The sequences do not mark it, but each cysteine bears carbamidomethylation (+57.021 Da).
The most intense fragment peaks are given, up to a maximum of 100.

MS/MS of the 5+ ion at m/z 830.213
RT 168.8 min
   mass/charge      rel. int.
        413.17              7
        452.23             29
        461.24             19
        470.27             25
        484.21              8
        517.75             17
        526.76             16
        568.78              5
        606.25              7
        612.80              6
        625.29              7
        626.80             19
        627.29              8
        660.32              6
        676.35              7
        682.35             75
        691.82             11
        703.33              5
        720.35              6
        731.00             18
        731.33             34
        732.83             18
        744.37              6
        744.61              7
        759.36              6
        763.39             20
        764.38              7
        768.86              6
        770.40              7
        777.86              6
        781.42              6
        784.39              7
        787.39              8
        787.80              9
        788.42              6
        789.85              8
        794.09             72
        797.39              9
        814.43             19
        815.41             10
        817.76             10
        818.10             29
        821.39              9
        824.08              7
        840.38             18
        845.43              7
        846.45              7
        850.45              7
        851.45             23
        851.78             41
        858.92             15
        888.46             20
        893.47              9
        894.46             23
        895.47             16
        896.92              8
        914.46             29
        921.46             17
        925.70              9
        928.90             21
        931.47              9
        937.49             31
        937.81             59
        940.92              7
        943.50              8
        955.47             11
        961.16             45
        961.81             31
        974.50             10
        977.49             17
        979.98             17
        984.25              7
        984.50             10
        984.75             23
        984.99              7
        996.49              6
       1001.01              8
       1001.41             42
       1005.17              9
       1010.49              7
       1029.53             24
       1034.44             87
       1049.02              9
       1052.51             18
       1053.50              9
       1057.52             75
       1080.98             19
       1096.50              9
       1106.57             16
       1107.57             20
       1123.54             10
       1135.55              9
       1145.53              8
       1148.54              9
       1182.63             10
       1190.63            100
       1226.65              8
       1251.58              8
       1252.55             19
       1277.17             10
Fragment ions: 470.27 -> y4; 682.35 -> y6 +PD; 1029.53 -> y9 +SLF; 1106.57 -> y19++; 1190.63 -> y21++ +PA; 794.09 -> y21+++; 817.76 -> y22+++ +A; 851.45 -> y23+++ +T; 894.46 -> y24+++ +E; 937.49 -> y25+++ +E; 961.16 -> y26+++ +A; 1057.52 -> y29+++ +GTM; 787.39 -> y36^5; 977.49 -> b9; 517.75 -> b10++ +G; 1135.55 -> b11 +T; 625.29 -> b12-NH3++; 660.32 -> b13-H2O++; 789.85 -> b15-NH3++; 840.38 -> b16-NH3++; 851.78 -> y23+++ iso1; 937.81 -> y25+++ iso1
Interpretation: VDPAGRYFAGTMAEETAPAVLERHQGSLYSLFPDHSVK - good, 90%
Elemental formula: C185H280N50O57S
Calculated mass: 4146.0269 Da
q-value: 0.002
From protein: Regucalcin (Rgn, Q64374)
Species: Mus musculus
Measured neutral mass: 4146.029 Da

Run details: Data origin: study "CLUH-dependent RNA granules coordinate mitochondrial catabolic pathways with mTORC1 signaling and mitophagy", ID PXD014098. Sample origin: Mus musculus. Experimental condition: material: primary hepatocytes; genotype: liver-specific Cluh knockout. The protease here was trypsin. Peptides were fragmented with HCD and the spectra were recorded on Q Exactive.